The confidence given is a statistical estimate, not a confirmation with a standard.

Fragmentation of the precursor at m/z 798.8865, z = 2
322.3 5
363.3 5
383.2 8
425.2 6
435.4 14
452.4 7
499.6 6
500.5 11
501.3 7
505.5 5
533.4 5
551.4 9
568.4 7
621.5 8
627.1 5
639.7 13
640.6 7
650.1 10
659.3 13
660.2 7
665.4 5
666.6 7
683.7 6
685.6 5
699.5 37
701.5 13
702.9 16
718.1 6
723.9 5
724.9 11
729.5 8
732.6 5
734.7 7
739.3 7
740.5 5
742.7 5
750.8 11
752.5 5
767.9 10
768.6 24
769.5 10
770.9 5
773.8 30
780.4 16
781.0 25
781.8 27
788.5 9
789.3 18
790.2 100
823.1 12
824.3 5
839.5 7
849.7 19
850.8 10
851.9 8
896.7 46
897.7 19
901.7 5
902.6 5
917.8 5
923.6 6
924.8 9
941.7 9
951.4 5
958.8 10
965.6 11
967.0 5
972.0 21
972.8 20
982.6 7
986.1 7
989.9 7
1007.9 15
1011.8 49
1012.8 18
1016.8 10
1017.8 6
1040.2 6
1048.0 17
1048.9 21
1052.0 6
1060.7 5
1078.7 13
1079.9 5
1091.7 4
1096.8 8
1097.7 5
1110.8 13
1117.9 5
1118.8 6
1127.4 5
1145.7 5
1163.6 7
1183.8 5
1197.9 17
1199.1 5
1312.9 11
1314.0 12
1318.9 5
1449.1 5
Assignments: 322.3 is y2, 435.4 is y3, 568.4 is b6-H2O, 621.5 is y5-H2O, 639.7 is y5, 701.5 is b7, 768.6 is y6, 769.5 is y6 M+1, 790.2 is p-H2O^2, 896.7 is y8, 897.7 is y8 M+1, 941.7 is b10-NH3, 1011.8 is y9, 1012.8 is y9 M+1, 1110.8 is y10, 1145.7 is b12-NH3, 1197.9 is y11, 1312.9 is y12
Top hit: QGVDSVDGAEGFLFR
Reliability: 99%
PTMs: none
Explained intensity: 33%
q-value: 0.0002
Neutral mass: 1595.758 Da
Residues the ladder does not order: Q1-V3, G8-A9, G11-F12, F14-R15

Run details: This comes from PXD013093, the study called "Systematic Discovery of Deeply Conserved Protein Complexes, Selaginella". The material is from Selaginella moellendorffii. Sample conditions: run type: fraction series; material: green tissue; extract: native protein extract, size exclusion chromatography; fraction: SEC fraction 03. Peptides were produced with trypsin as the protease. The mass spectrometer used for acquisition was Orbitrap Fusion Lumos. Fragments were measured at unit resolution, so match them within 0.5 m/z.